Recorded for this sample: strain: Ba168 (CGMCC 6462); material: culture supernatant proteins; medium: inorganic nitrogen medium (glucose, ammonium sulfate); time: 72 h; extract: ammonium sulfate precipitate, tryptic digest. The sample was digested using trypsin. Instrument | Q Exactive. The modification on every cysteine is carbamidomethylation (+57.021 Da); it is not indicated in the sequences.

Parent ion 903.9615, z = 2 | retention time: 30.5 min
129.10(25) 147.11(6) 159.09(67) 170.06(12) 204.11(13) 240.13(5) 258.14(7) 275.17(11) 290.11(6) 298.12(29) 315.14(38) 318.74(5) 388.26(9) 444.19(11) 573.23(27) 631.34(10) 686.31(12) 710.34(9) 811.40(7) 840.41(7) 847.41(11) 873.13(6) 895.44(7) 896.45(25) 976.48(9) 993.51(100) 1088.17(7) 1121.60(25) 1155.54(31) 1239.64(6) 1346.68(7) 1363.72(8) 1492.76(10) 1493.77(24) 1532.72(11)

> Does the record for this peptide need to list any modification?
Modifications to report: none.

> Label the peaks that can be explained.
147.11,y1 +K
275.17,y2 +Q
388.26,y3 +L
631.34,y5 +QD
896.45,y7 +HQ
993.51,y8 +P
1121.60,y9 +K
1363.72,y11 +EI
1492.76,y12 +E
315.14,b2 +WQ
444.19,b3 +E
573.23,b4 +E
686.31,b5 +I
710.34,b11²⁺
1532.72,b12 +L
129.10,y1-H2O
258.14,y2-NH3
976.48,y8-NH3
298.12,b2-NH3
895.44,precursor-NH3²⁺
159.09,imm W

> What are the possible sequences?
* WQEEIKPHQQDLQK [confident, 99%]

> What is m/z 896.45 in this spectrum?
m/z 896.45, ion y7, the last 7 residues (HQQDLQK), charge 1+.

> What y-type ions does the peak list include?
y1, y2, y3, y5, y7, y8, y9, y11 and y12.

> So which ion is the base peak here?
At m/z 993.51: y8, corresponding to the last 8 residues (PHQQDLQK), charge 1+.